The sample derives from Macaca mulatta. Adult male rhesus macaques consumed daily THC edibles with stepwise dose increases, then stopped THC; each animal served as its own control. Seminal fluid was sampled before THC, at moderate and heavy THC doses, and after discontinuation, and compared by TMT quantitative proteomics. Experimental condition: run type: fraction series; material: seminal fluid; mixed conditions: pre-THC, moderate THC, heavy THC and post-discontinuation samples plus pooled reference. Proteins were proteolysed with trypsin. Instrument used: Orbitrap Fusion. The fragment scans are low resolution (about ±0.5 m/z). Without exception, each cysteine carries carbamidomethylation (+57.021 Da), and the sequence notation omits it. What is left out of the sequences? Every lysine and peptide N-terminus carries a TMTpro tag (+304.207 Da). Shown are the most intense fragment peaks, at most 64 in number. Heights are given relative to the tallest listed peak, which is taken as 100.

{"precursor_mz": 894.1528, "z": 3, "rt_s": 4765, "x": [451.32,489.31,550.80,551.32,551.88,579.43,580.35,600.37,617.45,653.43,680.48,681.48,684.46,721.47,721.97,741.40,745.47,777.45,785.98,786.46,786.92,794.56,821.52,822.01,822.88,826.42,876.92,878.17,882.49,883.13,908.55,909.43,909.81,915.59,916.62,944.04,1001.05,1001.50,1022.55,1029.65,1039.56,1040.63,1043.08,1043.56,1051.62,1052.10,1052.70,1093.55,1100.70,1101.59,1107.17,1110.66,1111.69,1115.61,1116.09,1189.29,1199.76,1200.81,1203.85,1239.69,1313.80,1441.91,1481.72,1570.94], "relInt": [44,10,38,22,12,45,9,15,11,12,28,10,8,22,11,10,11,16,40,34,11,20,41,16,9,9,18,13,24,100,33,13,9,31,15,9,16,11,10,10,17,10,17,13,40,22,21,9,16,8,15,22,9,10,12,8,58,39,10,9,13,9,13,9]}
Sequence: AIQQGINAVNQEAMNNTQK
How sure: very strong
Chemical formula: C100[13C]14H192N30[15N]4O37S | Calculated mass: 2679.4259 Da | Bonds covered: 16 of 18 | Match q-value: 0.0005
Explained peaks: y1 = 451.32, y2 = 579.43, y3 = 680.48, y4 = 794.56, y5 = 908.55, y6 = 1039.56, y7 = 1110.66, y8 = 1239.69, y9^2+ = 684.46, y10 = 1481.72, y10^2+ = 741.40, y12^2+ = 826.42, b2 = 489.31, b3 = 617.45, b4 = 745.47, b6 = 915.59, b7 = 1029.65, b8 = 1100.70, b9 = 1199.76, b10 = 1313.80, b11 = 1441.91, b11^2+ = 721.47, b12 = 1570.94, b12^2+ = 785.98, b13^2+ = 821.52, b15^2+ = 944.04, b16^2+ = 1001.05, b17^2+ = 1051.62, b18^2+ = 1115.61, y6-NH3 = 1022.55, b14-H2O^2+ = 878.17, b9^2+ or b3-NH3 = 600.37, y2 13C = 580.35, y3 13C = 681.48, y5 13C = 909.43, b6 13C = 916.62, y6 13C = 1040.63, b8 13C = 1101.59, y7 13C = 1111.69, b9 13C = 1200.81